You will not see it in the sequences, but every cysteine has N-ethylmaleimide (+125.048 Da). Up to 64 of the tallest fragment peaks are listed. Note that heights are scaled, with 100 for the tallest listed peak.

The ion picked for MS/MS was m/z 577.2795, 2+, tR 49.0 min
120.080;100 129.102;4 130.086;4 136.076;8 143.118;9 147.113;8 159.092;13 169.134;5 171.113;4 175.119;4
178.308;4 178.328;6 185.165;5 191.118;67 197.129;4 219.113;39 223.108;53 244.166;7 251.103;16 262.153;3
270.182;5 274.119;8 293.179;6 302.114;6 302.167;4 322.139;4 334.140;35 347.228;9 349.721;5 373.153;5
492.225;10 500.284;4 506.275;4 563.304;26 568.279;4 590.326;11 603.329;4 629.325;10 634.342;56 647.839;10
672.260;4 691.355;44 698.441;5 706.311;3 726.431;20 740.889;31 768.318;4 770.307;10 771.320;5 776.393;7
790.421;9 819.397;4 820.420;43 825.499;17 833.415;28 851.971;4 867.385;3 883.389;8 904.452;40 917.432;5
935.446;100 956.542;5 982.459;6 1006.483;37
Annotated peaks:
147.113 → y1 +K
347.228 → y3 +TV
563.304 → y5 +SE
634.342 → y6 +A
820.420 → y7 +W
935.446 → y8 +D
1006.483 → y9 +A
219.113 → b2 +FA
334.140 → b3 +D
129.102 → y1-H2O
130.086 → y1-NH3
917.432 → y8-H2O
191.118 → a2
568.279 → parent-H2O++
274.119 → internal DW-CO
302.114 → internal DW
373.153 → internal ADW
120.080 → immonium F
159.092 → immonium W
Match: FADWASETVK 0.99
Chemical formula: C53H76N12O17 | Monoisotopic mass: 1152.5451 Da | Precursor mass error: -0.6 ppm | Share of listed intensity explained: 55% | Observed mass: 1152.544 Da
Looks chimeric with: GIVIM[Oxidation]MTDEK (2+, m/z 576.79): b2 171.113, b3 270.182, y6 770.307, y7 883.389, y8 982.459

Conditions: Species in the dataset: Yarrowia lipolytica and Rhodotorula toruloides. Sample details: strain: IFO0880; material: cells; method: label-free data-dependent acquisition, Orbitrap Fusion Lumos. For digestion, trypsin was used. Fragmentation method: HCD.